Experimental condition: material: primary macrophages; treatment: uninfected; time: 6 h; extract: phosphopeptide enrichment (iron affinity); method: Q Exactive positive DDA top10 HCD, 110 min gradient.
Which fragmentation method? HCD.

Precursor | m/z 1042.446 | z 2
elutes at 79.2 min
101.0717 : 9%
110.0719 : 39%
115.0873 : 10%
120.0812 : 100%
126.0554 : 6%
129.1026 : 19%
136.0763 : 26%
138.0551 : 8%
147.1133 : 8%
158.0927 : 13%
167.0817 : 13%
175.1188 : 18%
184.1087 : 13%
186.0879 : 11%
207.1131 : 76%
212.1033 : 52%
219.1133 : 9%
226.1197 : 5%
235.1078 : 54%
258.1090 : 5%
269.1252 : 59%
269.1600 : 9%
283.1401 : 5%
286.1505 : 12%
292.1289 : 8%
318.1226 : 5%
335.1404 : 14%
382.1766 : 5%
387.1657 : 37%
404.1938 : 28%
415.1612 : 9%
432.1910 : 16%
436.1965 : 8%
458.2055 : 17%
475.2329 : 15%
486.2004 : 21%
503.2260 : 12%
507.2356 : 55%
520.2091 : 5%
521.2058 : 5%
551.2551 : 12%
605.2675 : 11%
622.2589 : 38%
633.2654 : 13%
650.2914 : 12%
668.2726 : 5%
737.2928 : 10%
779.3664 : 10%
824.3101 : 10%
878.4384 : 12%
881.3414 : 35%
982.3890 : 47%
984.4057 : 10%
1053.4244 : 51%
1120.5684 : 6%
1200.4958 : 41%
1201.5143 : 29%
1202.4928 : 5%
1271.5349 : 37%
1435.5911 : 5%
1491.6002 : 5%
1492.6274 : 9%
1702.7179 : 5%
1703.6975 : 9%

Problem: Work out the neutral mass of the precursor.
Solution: Computed: 2082.877 Da. Method: (m/z − 1.00728) × 2.

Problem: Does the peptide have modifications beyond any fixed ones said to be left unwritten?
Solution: Yep: carbamidomethylation on C18.

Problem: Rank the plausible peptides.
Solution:
* SFFPNGYAFATGSDDATC(+57.02)R	0.99

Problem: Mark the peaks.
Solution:
imm(F): 120.0812
a(2): 207.1131
int PNG: 269.1252
y(4): 507.2356
b(2): 235.1078
int PN: 212.1033
y(10): 1053.4244
y(9): 982.3890
y(11): 1200.4958
y(5): 622.2589
y(12): 1271.5349
y(8): 881.3414
imm(Y): 136.0763
y(1): 175.1188
int PNGY: 432.1910
y(1)-NH3: 158.0927
b(6)-NH3: 633.2654
int PN-CO: 184.1087
b(6): 650.2914
int PNGYA: 503.2260
y(6): 737.2928
y(7): 824.3101
int AF: 219.1133
int GYA: 292.1289
y(3): 436.1965
y(2)-NH3: 318.1226
y(14): 1491.6002
b(3): 382.1766
y(16): 1702.7179